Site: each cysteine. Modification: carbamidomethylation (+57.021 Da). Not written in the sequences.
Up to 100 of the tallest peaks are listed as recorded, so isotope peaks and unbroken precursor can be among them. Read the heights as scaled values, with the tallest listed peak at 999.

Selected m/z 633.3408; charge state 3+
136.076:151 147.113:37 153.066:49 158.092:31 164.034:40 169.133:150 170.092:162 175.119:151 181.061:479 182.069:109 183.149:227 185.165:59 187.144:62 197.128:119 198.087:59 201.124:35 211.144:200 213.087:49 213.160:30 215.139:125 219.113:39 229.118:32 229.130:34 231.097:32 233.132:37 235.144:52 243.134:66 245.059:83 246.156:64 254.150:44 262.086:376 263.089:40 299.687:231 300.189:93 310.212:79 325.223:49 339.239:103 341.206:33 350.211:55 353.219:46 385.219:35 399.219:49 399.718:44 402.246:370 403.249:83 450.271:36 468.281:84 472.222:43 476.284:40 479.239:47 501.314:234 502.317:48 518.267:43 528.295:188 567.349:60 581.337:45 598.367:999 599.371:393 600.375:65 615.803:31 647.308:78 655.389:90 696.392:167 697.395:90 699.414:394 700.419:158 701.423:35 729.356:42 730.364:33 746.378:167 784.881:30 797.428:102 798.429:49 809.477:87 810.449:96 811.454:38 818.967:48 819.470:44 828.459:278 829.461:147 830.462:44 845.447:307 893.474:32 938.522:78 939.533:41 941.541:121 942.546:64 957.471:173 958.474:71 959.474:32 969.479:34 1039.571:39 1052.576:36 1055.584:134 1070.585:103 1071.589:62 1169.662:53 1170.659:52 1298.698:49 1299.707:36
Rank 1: NM[+15.9949]PLKEVEIETPVGVAR
ID confidence: 99%
Next best: nothing close
Modifications: oxidation on M2
Formula: C82H140N22O27S
Precursor error: +1.4 ppm
Explained intensity: 71%
From protein: Uracil phosphoribosyltransferase (upp, A3DIL9)
Taxon: Acetivibrio thermocellus
Stretches of unproven order: N1-M2, P3-L4, G14-V15
Ions assigned: 158.092 y1-NH3, 169.133 int PV-CO, 175.119 y1, 183.149 int PL-CO, 197.128 int PV, 198.087 b2-CH4SO, 201.124 int EV-CO, 211.144 int PL, 213.087 int ET-H2O, 215.139 int EI-CO, 229.118 int EV, 229.130 y2-NH3, 231.097 int ET, 243.134 int EI, 245.059 b2-NH3, 246.156 y2, 254.150 int PVG, 262.086 b2, 263.089 b2 13C, 299.687 y6^2, 300.189 y6^2 13C, 339.239 int PLK, 341.206 y7-H2O^2, 350.211 y7^2, 353.219 int PVGV, 385.219 y4-NH3, 402.246 y4, 403.249 y4 13C, 468.281 int PLKE, 472.222 b4, 479.239 b8^2, 501.314 y5, 502.317 y5 13C, 567.349 int PLKEV, 581.337 y6-NH3, 598.367 y6, 599.371 y6 13C, 600.375 y6 13C2, 696.392 int PLKEVE, 697.395 int PLKEVE 13C, 699.414 y7, 700.419 y7 13C, 701.423 y7 13C2, 729.356 b6, 730.364 b6 13C, 810.449 y8-H2O, 811.454 y8-H2O 13C, 818.967 y15^2, 819.470 y15^2 13C, 828.459 y8, 829.461 y8 13C, 830.462 y8 13C2, 893.474 b8-CH4SO, 941.541 y9, 942.546 y9 13C, 957.471 b8, 958.474 b8 13C, 959.474 b8 13C2, 1052.576 y10-H2O, 1070.585 y10, 1071.589 y10 13C, 1169.662 y11, 1170.659 y11 13C, 1298.698 y12, 1299.707 y12 13C

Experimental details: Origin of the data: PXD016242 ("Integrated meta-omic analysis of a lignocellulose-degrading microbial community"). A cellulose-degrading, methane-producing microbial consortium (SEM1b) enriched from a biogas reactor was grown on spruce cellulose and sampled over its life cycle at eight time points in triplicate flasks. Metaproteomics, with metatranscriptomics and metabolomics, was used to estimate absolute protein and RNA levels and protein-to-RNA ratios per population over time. Sample conditions: organism: SEM1b microbial consortium (Ruminiclostridium thermocellum, Coprothermobacter proteolyticus, Methanothermobacter thermautotrophicus and others); material: cells from culture; medium: spruce cellulose medium; time: 13 h. The protein sample was treated with trypsin for digestion. Mass spectrometer: Q Exactive. Fragmentation method: HCD.